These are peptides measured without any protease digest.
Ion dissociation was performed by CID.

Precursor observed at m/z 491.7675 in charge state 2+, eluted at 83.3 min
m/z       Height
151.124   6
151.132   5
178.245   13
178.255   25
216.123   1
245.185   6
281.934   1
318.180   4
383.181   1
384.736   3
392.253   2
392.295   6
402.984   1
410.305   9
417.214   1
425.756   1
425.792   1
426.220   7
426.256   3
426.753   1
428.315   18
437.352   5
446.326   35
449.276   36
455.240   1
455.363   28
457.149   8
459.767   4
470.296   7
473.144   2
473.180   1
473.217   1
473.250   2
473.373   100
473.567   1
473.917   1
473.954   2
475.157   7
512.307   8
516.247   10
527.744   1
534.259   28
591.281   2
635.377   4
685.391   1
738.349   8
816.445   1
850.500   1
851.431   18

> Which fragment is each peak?
245.185: y2 +LL, 392.253: y3 +F, 449.276: y4 +G, 635.377: y6 +SV, 534.259: b5, 591.281: b6 +G, 738.349: b7 +F, 851.431: b8 +L, 516.247: b5-H2O, 459.767: precursor-CH4SO++, 318.180: int. GFL

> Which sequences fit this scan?
SLM[+15.9949]SVGFLL
Reliability: confident

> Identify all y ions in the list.
y2, y3, y4 and y6.